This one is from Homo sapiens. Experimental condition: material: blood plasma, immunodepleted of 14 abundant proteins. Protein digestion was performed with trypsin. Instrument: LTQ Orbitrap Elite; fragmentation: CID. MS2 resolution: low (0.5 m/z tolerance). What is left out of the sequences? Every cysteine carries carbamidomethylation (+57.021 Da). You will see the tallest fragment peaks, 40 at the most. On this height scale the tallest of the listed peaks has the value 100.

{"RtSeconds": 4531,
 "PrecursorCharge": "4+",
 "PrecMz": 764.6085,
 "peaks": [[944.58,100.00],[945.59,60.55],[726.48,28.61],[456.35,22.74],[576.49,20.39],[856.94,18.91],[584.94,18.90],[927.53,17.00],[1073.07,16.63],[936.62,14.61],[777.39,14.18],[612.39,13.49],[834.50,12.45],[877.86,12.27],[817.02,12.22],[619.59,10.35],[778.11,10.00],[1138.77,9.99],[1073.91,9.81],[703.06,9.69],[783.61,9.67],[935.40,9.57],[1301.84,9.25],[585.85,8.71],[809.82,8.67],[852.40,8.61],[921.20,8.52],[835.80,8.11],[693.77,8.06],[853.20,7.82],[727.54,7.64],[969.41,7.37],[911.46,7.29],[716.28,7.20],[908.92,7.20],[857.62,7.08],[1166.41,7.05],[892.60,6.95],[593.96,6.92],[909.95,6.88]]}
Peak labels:
| m/z | ion |
|---|---|
| 456.35 | y4 |
| 612.39 | y6 |
| 726.48 | y7 |
| 783.61 | y8 |
| 911.46 | y9 |
| 892.60 | y16(2+) |
| 877.86 | y23(3+) |
| 908.92 | b15(2+) |
| 944.58 | b16(2+) |
| 1073.07 | b18(2+) |
| 834.50 | b22(3+) |
| 727.54 | y7 isotope |
Putative peptide: [Gln->pyro-Glu]-QALEEFQKEVSSCHCAPCQGNGVPVLK
Reliability: 90%
PTMs: cyclisation to pyroglutamate on the N-terminus | Molecular formula: C129H203N37O43S3 | Matched intensity: 41% | Species: Homo sapiens | Neutral mass: 3054.405 Da